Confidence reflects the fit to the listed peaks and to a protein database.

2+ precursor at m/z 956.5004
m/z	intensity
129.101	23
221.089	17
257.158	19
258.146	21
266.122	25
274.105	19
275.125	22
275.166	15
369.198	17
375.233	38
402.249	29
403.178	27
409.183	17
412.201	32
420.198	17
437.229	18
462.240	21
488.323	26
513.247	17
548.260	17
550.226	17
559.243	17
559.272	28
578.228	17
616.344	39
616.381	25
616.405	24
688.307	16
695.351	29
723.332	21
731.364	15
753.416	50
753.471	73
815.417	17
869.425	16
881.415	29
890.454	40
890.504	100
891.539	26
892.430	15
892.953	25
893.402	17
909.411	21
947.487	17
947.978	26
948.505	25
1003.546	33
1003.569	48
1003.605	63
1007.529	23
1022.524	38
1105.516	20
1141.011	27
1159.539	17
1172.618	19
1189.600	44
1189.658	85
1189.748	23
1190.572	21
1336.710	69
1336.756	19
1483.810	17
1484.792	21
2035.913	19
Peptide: KGENFFWIHHQLTVR
Match probability: 99%
PTMs: none; Calculated monoisotopic mass: 1910.9904 Da; Precursor mass error: -2.2 ppm; Explained intensity: 35%; Backbone bonds with an ion: 8 of 14; Measured neutral mass: 1910.986 Da
Assignments: 257.158 is y2-NH3, 375.233 is y3, 437.229 is internal WIH, 488.323 is y4, 559.243 is b5-NH3, 616.381 is y5, 695.351 is a6, 723.332 is b6, 890.504 is y7, 909.411 is b7, 947.487 is p-H2O 2+, 947.978 is p-NH3 2+, 1003.569 is y8, 1022.524 is b8, 1172.618 is y9-NH3, 1189.658 is y9, 1336.710 is y10, 1483.810 is y11

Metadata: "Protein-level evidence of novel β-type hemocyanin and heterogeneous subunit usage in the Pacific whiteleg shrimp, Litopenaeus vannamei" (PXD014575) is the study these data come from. Sample organism: Penaeus vannamei. Hemolymph hemocyanin dodecamer and hexamer fractions were separated by size-exclusion HPLC, reduced with DTT, alkylated with iodoacetic acid, digested with trypsin and cleaned on Strata-X SPE. Nano C18 LC was run on a TripleTOF 5600 in positive data-dependent acquisition mode. Recorded for this sample: material: hemolymph. The digesting enzyme was trypsin. Tandem mass spectra were obtained on TripleTOF 5600.